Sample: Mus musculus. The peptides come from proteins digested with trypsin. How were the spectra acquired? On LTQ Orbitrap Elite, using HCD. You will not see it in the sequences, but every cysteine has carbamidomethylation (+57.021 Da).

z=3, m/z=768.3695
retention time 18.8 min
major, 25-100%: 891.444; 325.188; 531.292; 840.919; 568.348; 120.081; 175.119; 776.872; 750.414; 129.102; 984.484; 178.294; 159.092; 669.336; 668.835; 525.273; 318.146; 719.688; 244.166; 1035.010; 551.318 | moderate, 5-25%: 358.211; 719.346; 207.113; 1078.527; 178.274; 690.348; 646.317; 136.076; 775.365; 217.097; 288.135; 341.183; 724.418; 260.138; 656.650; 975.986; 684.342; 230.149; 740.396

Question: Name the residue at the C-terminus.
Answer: Arginine (R).

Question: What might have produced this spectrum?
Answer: FSTWTKSEYRELEDGGLER (0.99)

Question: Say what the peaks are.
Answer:
* 120.081 = imm F
* 136.076 = imm Y
* 159.092 = imm W
* 175.119 = y1
* 207.113 = a2
* 217.097 = b2-H2O
* 288.135 = int(TW)
* 318.146 = b3-H2O
* 531.292 = y5
* 646.317 = y6
* 668.835 = y11++
* 669.336 = y11++ iso1
* 775.365 = y7
* 776.872 = y13++
* 840.919 = y14++
* 891.444 = y15++
* 984.484 = y16++
* 1035.010 = y17++
* 1078.527 = y18++